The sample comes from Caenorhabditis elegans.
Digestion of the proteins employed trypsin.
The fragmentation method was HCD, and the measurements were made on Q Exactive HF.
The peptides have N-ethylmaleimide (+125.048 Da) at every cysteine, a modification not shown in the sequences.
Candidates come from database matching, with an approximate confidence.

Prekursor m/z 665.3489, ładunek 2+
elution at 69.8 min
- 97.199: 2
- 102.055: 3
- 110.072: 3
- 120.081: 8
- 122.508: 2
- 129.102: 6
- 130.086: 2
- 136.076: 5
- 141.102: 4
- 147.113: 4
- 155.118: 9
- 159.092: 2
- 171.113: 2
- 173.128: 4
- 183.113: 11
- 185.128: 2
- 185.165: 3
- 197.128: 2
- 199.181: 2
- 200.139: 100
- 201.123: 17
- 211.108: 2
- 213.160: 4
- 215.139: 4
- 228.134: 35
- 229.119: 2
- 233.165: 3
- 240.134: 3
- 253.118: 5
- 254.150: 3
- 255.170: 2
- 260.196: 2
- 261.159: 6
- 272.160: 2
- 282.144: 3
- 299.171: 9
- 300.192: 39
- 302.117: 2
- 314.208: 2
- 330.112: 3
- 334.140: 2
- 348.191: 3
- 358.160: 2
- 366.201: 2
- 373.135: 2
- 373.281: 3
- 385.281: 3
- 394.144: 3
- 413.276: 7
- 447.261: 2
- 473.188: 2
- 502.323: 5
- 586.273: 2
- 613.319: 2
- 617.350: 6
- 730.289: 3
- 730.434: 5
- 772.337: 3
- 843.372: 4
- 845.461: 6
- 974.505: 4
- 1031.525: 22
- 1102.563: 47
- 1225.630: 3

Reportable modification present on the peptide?
No, there is none to report.

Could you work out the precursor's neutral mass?
1328.683 Da, found by subtracting 1.00728 from the m/z and multiplying the difference by 2.

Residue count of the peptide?
Length: 12 residues.

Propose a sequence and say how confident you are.
NIAGEDIDELLK (prob. 99%)

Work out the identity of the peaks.
147.113 (y_1), 260.196 (y_2), 373.281 (y_3), 502.323 (y_4), 617.350 (y_5), 730.434 (y_6), 845.461 (y_7), 974.505 (y_8), 1031.525 (y_9), 1102.563 (y_10), 228.134 (b_2), 299.171 (b_3), 129.102 (y_1-H2O), 130.086 (y_1-NH3), 211.108 (b_2-NH3), 282.144 (b_3-NH3), 200.139 (a_2), 185.128 (int(IA)), 201.123 (int(DI-CO)), 229.119 (int(DI)), 358.160 (int(EDI)), 373.135 (int(AGED)), 473.188 (int(EDID)), 102.055 (Imm-E)